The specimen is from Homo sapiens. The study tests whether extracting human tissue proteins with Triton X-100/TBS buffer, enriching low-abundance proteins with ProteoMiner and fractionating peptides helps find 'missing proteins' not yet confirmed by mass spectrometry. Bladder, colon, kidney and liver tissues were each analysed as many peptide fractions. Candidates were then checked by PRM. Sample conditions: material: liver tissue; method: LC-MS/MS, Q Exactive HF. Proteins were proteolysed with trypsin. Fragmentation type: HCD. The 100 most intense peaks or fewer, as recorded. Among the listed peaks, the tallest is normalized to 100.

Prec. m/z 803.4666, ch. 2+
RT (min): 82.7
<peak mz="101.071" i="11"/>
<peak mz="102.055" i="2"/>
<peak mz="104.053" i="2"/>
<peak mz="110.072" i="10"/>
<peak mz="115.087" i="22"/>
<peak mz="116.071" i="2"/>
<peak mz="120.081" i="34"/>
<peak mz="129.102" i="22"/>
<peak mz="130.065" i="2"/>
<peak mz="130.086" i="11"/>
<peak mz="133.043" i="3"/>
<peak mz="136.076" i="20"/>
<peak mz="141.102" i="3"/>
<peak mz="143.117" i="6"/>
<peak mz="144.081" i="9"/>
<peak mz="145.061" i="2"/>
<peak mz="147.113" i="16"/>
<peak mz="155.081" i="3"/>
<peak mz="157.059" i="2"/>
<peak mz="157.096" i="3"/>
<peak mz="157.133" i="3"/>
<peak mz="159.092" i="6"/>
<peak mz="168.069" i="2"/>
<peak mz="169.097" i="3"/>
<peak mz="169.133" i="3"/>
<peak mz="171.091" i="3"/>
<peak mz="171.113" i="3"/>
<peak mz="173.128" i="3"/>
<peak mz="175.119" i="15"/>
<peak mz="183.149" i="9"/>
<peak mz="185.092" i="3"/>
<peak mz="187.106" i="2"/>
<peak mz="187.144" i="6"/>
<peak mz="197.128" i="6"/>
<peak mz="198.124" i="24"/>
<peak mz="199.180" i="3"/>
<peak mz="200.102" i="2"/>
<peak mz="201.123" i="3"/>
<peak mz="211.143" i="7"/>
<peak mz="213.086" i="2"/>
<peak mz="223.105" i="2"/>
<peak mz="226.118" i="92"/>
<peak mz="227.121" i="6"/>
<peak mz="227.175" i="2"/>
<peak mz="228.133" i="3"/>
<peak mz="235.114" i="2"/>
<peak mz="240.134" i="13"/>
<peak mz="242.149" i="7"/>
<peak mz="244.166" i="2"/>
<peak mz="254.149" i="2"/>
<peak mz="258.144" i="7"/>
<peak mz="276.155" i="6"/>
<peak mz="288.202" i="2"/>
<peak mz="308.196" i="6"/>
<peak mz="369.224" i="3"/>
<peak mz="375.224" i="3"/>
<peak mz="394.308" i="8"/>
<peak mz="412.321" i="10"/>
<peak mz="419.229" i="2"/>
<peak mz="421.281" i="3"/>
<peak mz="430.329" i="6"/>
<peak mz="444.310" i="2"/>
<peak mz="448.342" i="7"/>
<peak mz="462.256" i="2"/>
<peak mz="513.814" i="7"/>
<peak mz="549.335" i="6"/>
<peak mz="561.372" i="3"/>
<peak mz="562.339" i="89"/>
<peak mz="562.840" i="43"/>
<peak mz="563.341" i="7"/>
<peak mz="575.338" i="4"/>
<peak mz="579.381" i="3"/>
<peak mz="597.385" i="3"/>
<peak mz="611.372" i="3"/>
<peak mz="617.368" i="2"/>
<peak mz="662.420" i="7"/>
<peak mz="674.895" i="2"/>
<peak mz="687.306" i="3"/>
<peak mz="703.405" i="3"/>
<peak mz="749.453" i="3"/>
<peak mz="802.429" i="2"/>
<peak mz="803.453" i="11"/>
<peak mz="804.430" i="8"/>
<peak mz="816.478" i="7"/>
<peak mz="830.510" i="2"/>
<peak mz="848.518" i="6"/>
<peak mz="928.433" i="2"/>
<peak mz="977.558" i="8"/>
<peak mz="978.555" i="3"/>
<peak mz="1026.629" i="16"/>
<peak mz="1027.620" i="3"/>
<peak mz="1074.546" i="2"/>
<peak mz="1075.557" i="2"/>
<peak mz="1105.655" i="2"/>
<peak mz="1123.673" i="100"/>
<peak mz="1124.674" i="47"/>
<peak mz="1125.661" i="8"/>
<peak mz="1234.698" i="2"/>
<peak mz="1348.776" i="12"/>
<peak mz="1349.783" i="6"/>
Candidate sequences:
* (carb)-TIPQPPILQLSVEK - 0.99
Molecular formula: C73H124N18O22 | Source protein: Protein transport protein Sec24A (SEC24A, O95486) | Protein positions: 964-977 | Species: Homo sapiens | Observed mass: 1604.919 Da | Residues the ladder does not order: P3-Q4, P6-I7
Labelled peaks: 147.113 [y(1)]; 276.155 [y(2)]; 375.224 [y(3)]; 462.256 [y(4)]; 575.338 [y(5)]; 703.405 [y(6)]; 816.478 [y(7)]; 1026.629 [y(9)]; 513.814 [y(9)(2+)]; 1123.673 [y(10)]; 562.339 [y(10)(2+)]; 1348.776 [y(12)]; 674.895 [y(12)(2+)]; 145.061 [b(1)]; 258.144 [b(2)]; 129.102 [y(1)-H2O]; 130.086 [y(1)-NH3]; 1105.655 [y(10)-H2O]; 1234.698 [y(11)-NH3]; 617.368 [y(11)-H2O(2+)]; 240.134 [b(2)-H2O]; 308.196 [int PPI]; 421.281 [int PPIL]; 549.335 [int PPILQ]; 662.420 [int PPILQL]; 101.071 [imm(Q)]; 102.055 [imm(E)]; 562.840 [y(10)(2+) isotope]; 563.341 [y(10)(2+) 2nd isotope]; 1124.674 [y(10) isotope]; 1349.783 [y(12) isotope]